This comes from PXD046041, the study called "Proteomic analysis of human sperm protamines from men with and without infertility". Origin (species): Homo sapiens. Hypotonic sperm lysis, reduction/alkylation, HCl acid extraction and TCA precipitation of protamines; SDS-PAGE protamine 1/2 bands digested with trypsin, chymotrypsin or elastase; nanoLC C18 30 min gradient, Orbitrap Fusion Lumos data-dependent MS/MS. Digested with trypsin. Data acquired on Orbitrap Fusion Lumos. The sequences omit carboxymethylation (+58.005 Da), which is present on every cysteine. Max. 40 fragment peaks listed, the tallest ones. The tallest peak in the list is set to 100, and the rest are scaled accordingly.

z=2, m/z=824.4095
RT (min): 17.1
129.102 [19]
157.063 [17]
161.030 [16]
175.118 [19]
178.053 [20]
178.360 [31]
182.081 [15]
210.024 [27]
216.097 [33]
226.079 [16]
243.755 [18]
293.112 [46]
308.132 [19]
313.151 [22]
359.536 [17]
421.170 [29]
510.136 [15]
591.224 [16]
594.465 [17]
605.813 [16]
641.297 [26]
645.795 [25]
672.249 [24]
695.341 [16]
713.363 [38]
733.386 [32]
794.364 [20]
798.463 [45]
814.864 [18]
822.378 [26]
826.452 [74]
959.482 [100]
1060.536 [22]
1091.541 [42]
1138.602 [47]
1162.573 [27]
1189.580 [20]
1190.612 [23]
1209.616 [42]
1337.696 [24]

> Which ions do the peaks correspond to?
826.452 (b7) | 1138.602 (b10) | 293.112 (y2-H2O) | 1091.541 (y9) | 1209.616 (b11) | 713.363 (b6) | 216.097 (b2) | 421.170 (y3-H2O) | 822.378 (y7) | 1337.696 (b12) | 1190.612 (y10) | 313.151 (internal-PSQ) | 182.081 (y1)

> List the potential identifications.
SQNQVRIPSQAQEY (very strong, 99%)

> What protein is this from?
Semenogelin-2 (SEMG2, Q02383), residues 386 to 399.

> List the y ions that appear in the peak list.
y1, y7, y9 and y10.

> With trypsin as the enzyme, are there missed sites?
The count is 1, after R6.